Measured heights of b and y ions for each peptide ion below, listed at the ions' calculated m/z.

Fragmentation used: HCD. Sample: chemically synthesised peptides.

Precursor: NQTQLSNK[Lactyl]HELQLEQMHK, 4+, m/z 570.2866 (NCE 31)
```text
#1 peak 147.113 / 30 [y1]
#2 peak 243.109 / 68 [b2]
#3 peak 272.139 / 1 [y4(2+)]
#4 peak 284.172 / 20 [y2]
#5 peak 336.660 / 2 [y5(2+)]
#6 peak 344.156 / 10 [b3]
#7 peak 393.202 / 6 [y6(2+)]
#8 peak 415.212 / 23 [y3]
#9 peak 418.202 / 1 [b10(3+)]
#10 peak 457.232 / 4 [y7(2+)]
#11 peak 472.215 / 1 [b4]
#12 peak 498.583 / 3 [b12(3+)]
#13 peak 513.774 / 3 [y8(2+)]
#14 peak 536.272 / 20 [y12(3+)]
#15 peak 536.278 / 20 [b13(3+)]
#16 peak 543.271 / 26 [y4]
#17 peak 562.278 / 100 [b9(2+)]
#18 peak 565.282 / 37 [y13(3+)]
#19 peak 578.295 / 3 [y9(2+)]
#20 peak 585.299 / 10 [b5]
#21 peak 602.977 / 14 [y14(3+)]
#22 peak 626.799 / 4 [b10(2+)]
#23 peak 646.824 / 10 [y10(2+)]
#24 peak 672.313 / 27 [y5]
#25 peak 679.346 / 3 [y16(3+)]
#26 peak 683.341 / 8 [b11(2+)]
#27 peak 746.882 / 8 [y11(2+)]
#28 peak 747.371 / 22 [b12(2+)]
#29 peak 785.397 / 34 [y6]
#30 peak 803.904 / 23 [y12(2+)]
#31 peak 803.913 / 23 [b13(2+)]
#32 peak 847.420 / 49 [y13(2+)]
#33 peak 868.434 / 1 [b14(2+)]
#34 peak 903.962 / 35 [y14(2+)]
#35 peak 913.456 / 8 [y7]
#36 peak 1018.515 / 5 [y16(2+)]
#37 peak 1026.540 / 8 [y8]
#38 peak 1155.583 / 7 [y9]
#39 peak 1493.734 / 2 [b12]
```

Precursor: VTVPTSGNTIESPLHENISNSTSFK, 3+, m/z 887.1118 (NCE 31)
```text
#1 peak 147.113 / 24 [y1]
#2 peak 201.123 / 100 [b2]
#3 peak 285.150 / 8 [y5(2+)]
#4 peak 294.181 / 18 [y2]
#5 peak 381.213 / 48 [y3]
#6 peak 482.261 / 12 [y4]
#7 peak 498.292 / 2 [b5]
#8 peak 499.251 / 10 [y9(2+)]
#9 peak 563.772 / 20 [y10(2+)]
#10 peak 569.293 / 4 [y5]
#11 peak 632.302 / 50 [y11(2+)]
#12 peak 683.336 / 11 [y6]
#13 peak 737.370 / 28 [y13(2+)]
#14 peak 756.389 / 20 [b8]
#15 peak 770.368 / 54 [y7]
#16 peak 780.886 / 4 [y14(2+)]
#17 peak 845.408 / 4 [y15(2+)]
#18 peak 857.436 / 17 [b9]
#19 peak 883.452 / 12 [y8]
#20 peak 901.950 / 6 [y16(2+)]
#21 peak 945.484 / 3 [b18(2+)]
#22 peak 952.473 / 17 [y17(2+)]
#23 peak 997.495 / 20 [y9]
#24 peak 1038.006 / 32 [y19(2+)]
#25 peak 1081.522 / 25 [y20(2+)]
#26 peak 1126.537 / 25 [y10]
#27 peak 1132.046 / 20 [y21(2+)]
#28 peak 1180.572 / 93 [y22(2+)]
#29 peak 1186.595 / 2 [b12]
#30 peak 1473.733 / 3 [y13]
```

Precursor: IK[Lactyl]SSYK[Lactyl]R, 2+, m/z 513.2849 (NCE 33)
```text
#1 peak 175.119 / 6 [y1]
#2 peak 313.169 / 1 [y4(2+)]
#3 peak 314.207 / 9 [b2]
#4 peak 375.235 / 2 [y2]
#5 peak 401.239 / 2 [b3]
#6 peak 456.743 / 6 [y6(2+)]
#7 peak 488.271 / 1 [b4]
#8 peak 538.298 / 3 [y3]
#9 peak 625.330 / 14 [y4]
#10 peak 651.335 / 1 [b5]
#11 peak 712.362 / 100 [y5]
#12 peak 912.479 / 33 [y6]
```

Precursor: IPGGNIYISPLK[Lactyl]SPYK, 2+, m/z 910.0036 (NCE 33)
```text
#1 peak 147.113 / 18 [y1]
#2 peak 211.144 / 12 [b2]
#3 peak 268.166 / 4 [b3]
#4 peak 310.176 / 15 [y2]
#5 peak 325.187 / 7 [b4]
#6 peak 407.229 / 57 [y3]
#7 peak 439.230 / 64 [b5]
#8 peak 494.261 / 54 [y4]
#9 peak 552.314 / 16 [b6]
#10 peak 694.377 / 16 [y5]
#11 peak 715.377 / 21 [b7]
#12 peak 807.461 / 3 [y6]
#13 peak 828.461 / 8 [b8]
#14 peak 853.462 / 30 [y15(2+)]
#15 peak 904.514 / 69 [y7]
#16 peak 915.493 / 6 [b9]
#17 peak 991.546 / 93 [y8]
#18 peak 1012.546 / 4 [b10]
#19 peak 1104.630 / 52 [y9]
#20 peak 1125.630 / 3 [b11]
#21 peak 1267.693 / 100 [y10]
#22 peak 1380.777 / 17 [y11]
#23 peak 1494.820 / 8 [y12]
#24 peak 1551.842 / 6 [y13]
#25 peak 1608.863 / 20 [y14]
#26 peak 1705.916 / 4 [y15]
```

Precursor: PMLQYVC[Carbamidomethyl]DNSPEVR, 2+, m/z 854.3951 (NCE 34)
```text
#1 peak 175.119 / 23 [y1]
#2 peak 229.101 / 82 [b2]
#3 peak 274.187 / 23 [y2]
#4 peak 342.185 / 33 [b3]
#5 peak 470.243 / 28 [b4]
#6 peak 500.283 / 19 [y4]
#7 peak 587.315 / 10 [y5]
#8 peak 633.307 / 14 [b5]
#9 peak 701.358 / 46 [y6]
#10 peak 732.375 / 11 [b6]
#11 peak 816.385 / 19 [y7]
#12 peak 976.415 / 91 [y8]
#13 peak 1075.484 / 82 [y9]
#14 peak 1238.547 / 100 [y10]
#15 peak 1366.606 / 42 [y11]
#16 peak 1479.690 / 36 [y12]
#17 peak 1610.730 / 9 [y13]
```

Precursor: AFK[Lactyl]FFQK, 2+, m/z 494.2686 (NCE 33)
```text
#1 peak 147.113 / 25 [y1]
#2 peak 219.113 / 18 [b2]
#3 peak 275.171 / 25 [y2]
#4 peak 385.216 / 5 [y5(2+)]
#5 peak 419.229 / 41 [b3]
#6 peak 422.240 / 51 [y3]
#7 peak 458.750 / 11 [y6(2+)]
#8 peak 566.297 / 5 [b4]
#9 peak 569.308 / 76 [y4]
#10 peak 769.424 / 100 [y5]
#11 peak 916.493 / 14 [y6]
```

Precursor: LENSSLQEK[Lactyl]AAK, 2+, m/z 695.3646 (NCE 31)
```text
#1 peak 147.113 / 29 [y1]
#2 peak 218.150 / 23 [y2]
#3 peak 243.134 / 100 [b2]
#4 peak 289.187 / 26 [y3]
#5 peak 357.177 / 22 [b3]
#6 peak 430.248 / 5 [y7(2+)]
#7 peak 473.764 / 4 [y8(2+)]
#8 peak 489.303 / 21 [y4]
#9 peak 531.241 / 9 [b5]
#10 peak 551.275 / 4 [b9(2+)]
#11 peak 574.301 / 3 [y10(2+)]
#12 peak 618.346 / 43 [y5]
#13 peak 638.823 / 3 [y11(2+)]
#14 peak 746.404 / 49 [y6]
#15 peak 772.384 / 3 [b7]
#16 peak 859.488 / 43 [y7]
#17 peak 946.520 / 44 [y8]
#18 peak 1033.552 / 36 [y9]
#19 peak 1147.595 / 65 [y10]
#20 peak 1243.616 / 1 [b11]
#21 peak 1276.638 / 14 [y11]
```

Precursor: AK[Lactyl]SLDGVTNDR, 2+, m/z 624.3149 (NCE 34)
```text
#1 peak 175.119 / 19 [y1]
#2 peak 272.160 / 31 [b2]
#3 peak 290.146 / 2 [y2]
#4 peak 359.193 / 18 [b3]
#5 peak 404.189 / 3 [y3]
#6 peak 505.237 / 13 [y4]
#7 peak 587.304 / 1 [b5]
#8 peak 588.796 / 1 [y10(2+)]
#9 peak 604.305 / 3 [y5]
#10 peak 661.326 / 47 [y6]
#11 peak 776.353 / 32 [y7]
#12 peak 889.437 / 23 [y8]
#13 peak 976.469 / 100 [y9]
#14 peak 1073.511 / 1 [b10]
#15 peak 1176.585 / 1 [y10]
```

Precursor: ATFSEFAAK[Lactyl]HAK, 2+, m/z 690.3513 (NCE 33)
```text
#1 peak 147.113 / 16 [y1]
#2 peak 173.092 / 22 [b2]
#3 peak 218.150 / 12 [y2]
#4 peak 355.209 / 51 [y3]
#5 peak 422.737 / 7 [y7(2+)]
#6 peak 530.775 / 12 [y9(2+)]
#7 peak 555.325 / 24 [y4]
#8 peak 604.309 / 13 [y10(2+)]
#9 peak 626.362 / 34 [y5]
#10 peak 654.833 / 10 [y11(2+)]
#11 peak 697.399 / 57 [y6]
#12 peak 844.468 / 100 [y7]
#13 peak 973.510 / 37 [y8]
#14 peak 1060.542 / 77 [y9]
#15 peak 1207.611 / 34 [y10]
```

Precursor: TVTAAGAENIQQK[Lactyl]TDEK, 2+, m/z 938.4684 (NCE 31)
```text
#1 peak 147.113 / 16 [y1]
#2 peak 201.123 / 100 [b2]
#3 peak 276.155 / 29 [y2]
#4 peak 302.171 / 44 [b3]
#5 peak 373.208 / 30 [b4]
#6 peak 391.182 / 30 [y3]
#7 peak 444.245 / 13 [b5]
#8 peak 492.230 / 49 [y4]
#9 peak 501.267 / 7 [b6]
#10 peak 572.304 / 5 [b7]
#11 peak 652.820 / 2 [y10(2+)]
#12 peak 692.346 / 56 [y5]
#13 peak 701.346 / 6 [b8]
#14 peak 716.849 / 1 [y12(2+)]
#15 peak 752.368 / 4 [y13(2+)]
#16 peak 787.886 / 5 [y14(2+)]
#17 peak 815.389 / 6 [b9]
#18 peak 820.405 / 36 [y6]
#19 peak 838.410 / 3 [y15(2+)]
#20 peak 865.416 / 3 [b16(2+)]
#21 peak 928.473 / 5 [b10]
#22 peak 948.463 / 50 [y7]
#23 peak 1056.532 / 1 [b11]
#24 peak 1061.547 / 36 [y8]
#25 peak 1175.590 / 51 [y9]
#26 peak 1184.591 / 4 [b12]
#27 peak 1304.633 / 47 [y10]
#28 peak 1375.670 / 24 [y11]
#29 peak 1384.707 / 1 [b13]
#30 peak 1432.691 / 85 [y12]
#31 peak 1485.754 / 2 [b14]
#32 peak 1503.729 / 36 [y13]
#33 peak 1574.766 / 11 [y14]
#34 peak 1675.813 / 13 [y15]
```

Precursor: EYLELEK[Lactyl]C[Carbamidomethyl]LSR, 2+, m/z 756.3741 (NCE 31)
```text
#1 peak 175.119 / 77 [y1]
#2 peak 262.151 / 49 [y2]
#3 peak 293.113 / 100 [b2]
#4 peak 375.235 / 24 [y3]
#5 peak 406.197 / 39 [b3]
#6 peak 648.324 / 3 [b5]
#7 peak 777.367 / 14 [b6]
```

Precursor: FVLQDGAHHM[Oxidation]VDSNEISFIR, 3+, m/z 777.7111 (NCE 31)
```text
#1 peak 175.119 / 57 [y1]
#2 peak 218.139 / 5 [y3(2+)]
#3 peak 247.144 / 100 [b2]
#4 peak 288.203 / 4 [y2]
#5 peak 360.228 / 7 [b3]
#6 peak 435.271 / 3 [y3]
#7 peak 483.256 / 1 [y8(2+)]
#8 peak 488.287 / 1 [b4]
#9 peak 503.249 / 6 [b9(2+)]
#10 peak 522.303 / 17 [y4]
#11 peak 576.766 / 3 [b10(2+)]
#12 peak 635.388 / 6 [y5]
#13 peak 731.372 / 11 [b7]
#14 peak 732.351 / 9 [y12(2+)]
#15 peak 764.430 / 7 [y6]
#16 peak 800.880 / 4 [y13(2+)]
#17 peak 836.399 / 3 [y14(2+)]
#18 peak 864.910 / 17 [y15(2+)]
#19 peak 878.473 / 8 [y7]
#20 peak 922.423 / 19 [y16(2+)]
#21 peak 965.505 / 18 [y8]
#22 peak 986.453 / 18 [y17(2+)]
#23 peak 1005.490 / 8 [b9]
#24 peak 1042.995 / 49 [y18(2+)]
#25 peak 1080.532 / 21 [y9]
#26 peak 1092.529 / 8 [y19(2+)]
#27 peak 1179.600 / 8 [y10]
#28 peak 1251.594 / 2 [b11]
#29 peak 1326.636 / 5 [y11]
#30 peak 1463.695 / 6 [y12]
#31 peak 1671.791 / 1 [y14]
#32 peak 1843.839 / 1 [y16]
```

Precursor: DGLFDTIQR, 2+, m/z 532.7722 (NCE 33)
```text
#1 peak 173.056 / 9 [b2]
#2 peak 175.119 / 24 [y1]
#3 peak 286.140 / 17 [b3]
#4 peak 303.178 / 8 [y2]
#5 peak 390.206 / 1 [y6(2+)]
#6 peak 416.262 / 7 [y3]
#7 peak 433.208 / 1 [b4]
#8 peak 517.309 / 47 [y4]
#9 peak 632.336 / 68 [y5]
#10 peak 779.405 / 100 [y6]
#11 peak 892.489 / 3 [y7]
```

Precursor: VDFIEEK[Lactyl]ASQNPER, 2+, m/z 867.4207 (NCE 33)
```text
#1 peak 175.119 / 25 [y1]
#2 peak 215.103 / 28 [b2]
#3 peak 304.162 / 3 [y2]
#4 peak 362.171 / 62 [b3]
#5 peak 401.214 / 49 [y3]
#6 peak 475.255 / 6 [b4]
#7 peak 515.257 / 35 [y4]
#8 peak 643.316 / 15 [y5]
#9 peak 730.348 / 70 [y6]
#10 peak 733.340 / 5 [b6]
#11 peak 801.385 / 82 [y7]
#12 peak 933.456 / 4 [b7]
#13 peak 1001.501 / 50 [y8]
#14 peak 1130.544 / 60 [y9]
#15 peak 1259.586 / 100 [y10]
#16 peak 1372.670 / 19 [y11]
#17 peak 1519.739 / 5 [y12]
```